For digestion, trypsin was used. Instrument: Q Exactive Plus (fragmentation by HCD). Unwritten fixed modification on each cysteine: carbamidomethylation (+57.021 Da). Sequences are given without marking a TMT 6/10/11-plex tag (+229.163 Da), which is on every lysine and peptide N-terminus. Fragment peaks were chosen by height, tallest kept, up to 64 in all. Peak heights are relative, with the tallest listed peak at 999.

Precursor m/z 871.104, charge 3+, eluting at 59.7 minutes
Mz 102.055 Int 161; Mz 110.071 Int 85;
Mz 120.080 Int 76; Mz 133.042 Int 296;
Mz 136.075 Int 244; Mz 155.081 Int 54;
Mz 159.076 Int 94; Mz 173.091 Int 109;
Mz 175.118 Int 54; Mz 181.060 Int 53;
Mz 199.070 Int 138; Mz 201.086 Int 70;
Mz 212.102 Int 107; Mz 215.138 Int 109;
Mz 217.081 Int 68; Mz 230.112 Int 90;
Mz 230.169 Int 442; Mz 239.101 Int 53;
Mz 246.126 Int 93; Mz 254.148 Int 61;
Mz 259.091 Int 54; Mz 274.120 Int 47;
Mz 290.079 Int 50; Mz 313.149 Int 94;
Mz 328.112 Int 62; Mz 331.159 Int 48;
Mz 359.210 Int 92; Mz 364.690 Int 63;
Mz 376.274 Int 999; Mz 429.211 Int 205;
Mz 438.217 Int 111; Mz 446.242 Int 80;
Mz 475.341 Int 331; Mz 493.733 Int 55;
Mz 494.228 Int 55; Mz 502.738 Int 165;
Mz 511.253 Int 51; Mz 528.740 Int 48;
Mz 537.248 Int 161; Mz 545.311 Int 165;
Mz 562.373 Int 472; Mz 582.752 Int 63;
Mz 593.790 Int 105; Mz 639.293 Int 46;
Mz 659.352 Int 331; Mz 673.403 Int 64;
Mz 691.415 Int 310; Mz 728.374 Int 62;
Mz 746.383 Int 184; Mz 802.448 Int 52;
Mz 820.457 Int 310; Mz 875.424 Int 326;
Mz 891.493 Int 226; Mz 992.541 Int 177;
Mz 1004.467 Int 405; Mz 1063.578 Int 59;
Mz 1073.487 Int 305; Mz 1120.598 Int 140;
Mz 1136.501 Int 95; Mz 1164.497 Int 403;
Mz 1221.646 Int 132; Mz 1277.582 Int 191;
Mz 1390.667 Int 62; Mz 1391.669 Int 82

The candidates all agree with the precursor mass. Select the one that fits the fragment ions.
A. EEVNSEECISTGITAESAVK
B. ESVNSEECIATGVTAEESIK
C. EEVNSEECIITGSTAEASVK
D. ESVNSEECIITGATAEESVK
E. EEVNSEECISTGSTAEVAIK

Option: D; peptide: ESVNSEECIITGATAEESVK. Matching the b and y ions to the spectrum gives 3 for A, 10 for B, 4 for C, 20 for D and 2 for E.

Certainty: confident, 99%
Peak annotations:
102.055: immonium E
133.042: immonium C(cam)
155.081: int. AT-H2O
159.076: int. TG
173.091: int. AT
199.070: int. SE-H2O
201.086: int. AE
212.102: int. TGA-H2O
215.138: int. IT
217.081: int. SE
230.112: int. TGA
230.169: tag ion
246.126: int. CI-CO
259.091: int. EE
274.120: int. CI
290.079: int. EC
331.159: int. TGAT
359.210: b1
376.274: y1
446.242: b2
475.341: y2
545.311: b3
562.373: y3
659.352: b4
673.403: y4-H2O
691.415: y4
728.374: b5-H2O
746.383: b5
802.448: y5-H2O
820.457: y5
875.424: b6
891.493: y6
992.541: y7
1004.467: b7
1063.578: y8
1120.598: y9
1136.501: a8
1164.497: b8
1221.646: y10
1277.582: b9
1390.667: b10
1391.669: b10 isotope